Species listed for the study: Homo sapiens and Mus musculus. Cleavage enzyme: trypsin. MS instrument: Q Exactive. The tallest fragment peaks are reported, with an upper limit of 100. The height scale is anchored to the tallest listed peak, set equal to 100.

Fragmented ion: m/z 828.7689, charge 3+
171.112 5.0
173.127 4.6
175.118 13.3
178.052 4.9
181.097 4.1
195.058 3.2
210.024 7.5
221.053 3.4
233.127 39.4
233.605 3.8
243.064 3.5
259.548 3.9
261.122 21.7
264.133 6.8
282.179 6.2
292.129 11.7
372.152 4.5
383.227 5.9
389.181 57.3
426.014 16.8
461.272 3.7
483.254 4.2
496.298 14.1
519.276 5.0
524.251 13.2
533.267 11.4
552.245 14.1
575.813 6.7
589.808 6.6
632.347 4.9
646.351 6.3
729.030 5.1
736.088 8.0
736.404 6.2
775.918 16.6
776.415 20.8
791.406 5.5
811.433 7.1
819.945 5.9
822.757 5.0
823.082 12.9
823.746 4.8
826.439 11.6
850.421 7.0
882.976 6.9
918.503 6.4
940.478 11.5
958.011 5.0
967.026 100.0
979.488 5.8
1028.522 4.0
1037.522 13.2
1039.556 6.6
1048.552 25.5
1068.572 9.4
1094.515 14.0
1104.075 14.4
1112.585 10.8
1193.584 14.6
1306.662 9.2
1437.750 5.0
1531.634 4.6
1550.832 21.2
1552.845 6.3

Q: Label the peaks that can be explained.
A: 175.118 = y1, 233.127 = a2, 261.122 = b2, 264.133 = int YQ-CO, 282.179 = int PAL, 292.129 = int YQ, 372.152 = b3-NH3, 383.227 = int PALT, 389.181 = b3, 483.254 = int PEQK, 496.298 = y4, 524.251 = a4, 552.245 = b4, 775.918 = y13++, 776.415 = y13++ isotope, 811.433 = y7, 822.757 = parent-H2O+++, 823.082 = parent-NH3+++, 826.439 = y14++, 882.976 = y15++, 918.503 = y16++, 940.478 = y8, 958.011 = y17-H2O++, 967.026 = y17++, 1039.556 = y18-H2O++, 1048.552 = y18++, 1068.572 = y9, 1104.075 = y19-NH3++, 1112.585 = y19++, 1550.832 = y13

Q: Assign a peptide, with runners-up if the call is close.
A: PYQYPALTPEQKKELSDIAHR - near certain

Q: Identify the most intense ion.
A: The identity of the m/z 967.026 peak is y17++: the last 17 residues (PALTPEQKKELSDIAHR), charge 2+.

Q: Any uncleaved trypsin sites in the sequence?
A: The enzyme failed to cut after K12 and K13, giving a count of 2.